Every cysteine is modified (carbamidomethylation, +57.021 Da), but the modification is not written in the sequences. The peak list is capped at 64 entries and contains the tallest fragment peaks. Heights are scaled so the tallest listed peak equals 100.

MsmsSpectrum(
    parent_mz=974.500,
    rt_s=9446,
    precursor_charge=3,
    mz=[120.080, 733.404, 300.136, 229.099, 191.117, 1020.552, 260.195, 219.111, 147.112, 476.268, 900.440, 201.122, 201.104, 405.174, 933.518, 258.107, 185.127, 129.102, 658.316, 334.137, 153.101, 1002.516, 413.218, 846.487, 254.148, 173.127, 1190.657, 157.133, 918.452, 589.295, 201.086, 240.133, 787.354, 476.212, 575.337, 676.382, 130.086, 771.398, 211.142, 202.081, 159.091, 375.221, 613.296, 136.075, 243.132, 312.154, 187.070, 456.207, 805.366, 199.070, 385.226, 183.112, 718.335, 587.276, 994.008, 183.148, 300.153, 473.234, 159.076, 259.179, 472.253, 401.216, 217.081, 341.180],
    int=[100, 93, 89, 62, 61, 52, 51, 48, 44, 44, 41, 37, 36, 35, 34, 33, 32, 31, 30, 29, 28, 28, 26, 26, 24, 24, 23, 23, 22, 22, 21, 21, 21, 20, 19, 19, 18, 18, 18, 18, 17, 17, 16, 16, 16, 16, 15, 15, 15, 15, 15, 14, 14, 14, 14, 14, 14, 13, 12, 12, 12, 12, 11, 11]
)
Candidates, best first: {"AFADALESIPMALAENSGLSSIGTVTDLK": "99%"}
PTMs: none | Formula: C127H209N31O45S | Theoretical neutral mass: 2920.4740 Da | Bonds covered: 18 of 28 | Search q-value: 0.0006 | Taxon: Brugia malayi | Residues the ladder does not order: A1-F2, A3-D4, P10-S17, G18-L19
Peak assignments: immonium F = 120.080; y1-H2O = 129.102; y1-NH3 = 130.086; y1 = 147.112; internal AL-CO = 157.133; internal GT = 159.076; internal SI-CO = 173.127; internal SI-H2O = 183.112; internal IP-CO = 183.148; internal AL = 185.127; internal AD = 187.070; a2 = 191.117; internal ES-H2O = 199.070; internal AE = 201.086; internal PM-CO = 201.104; internal SI = 201.122; internal NS = 202.081; internal IP = 211.142; internal ES = 217.081; b2 = 219.111; internal PM = 229.099; internal LE = 243.132; internal ADA = 258.107; y2 = 260.195; internal PMA = 300.136; internal DAL = 300.153; internal FAD = 334.137; y3 = 375.221; b4 = 405.174; internal IPMA = 413.218; b5 = 476.212; y4 = 476.268; y5 = 575.337; b6 = 589.295; internal PMALAE = 613.296; y6 = 676.382; b7 = 718.335; y7 = 733.404; b8-H2O = 787.354; b8 = 805.366; y8 = 846.487; b9-H2O = 900.440; b9 = 918.452; y9 = 933.518; y20-NH3 2+ = 994.008; y20 2+ = 1002.516; y10 = 1020.552; y12 = 1190.657

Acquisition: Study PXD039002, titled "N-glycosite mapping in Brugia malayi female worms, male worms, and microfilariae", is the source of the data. Species sampled: Brugia malayi. Sample details: material: microfilariae; time: microfilariae; treatment: PNGase F deglycosylation in 18O water; extract: total tryptic peptides (no enrichment). Proteins were digested with trypsin. Fragmentation by HCD; spectra measured on Q Exactive.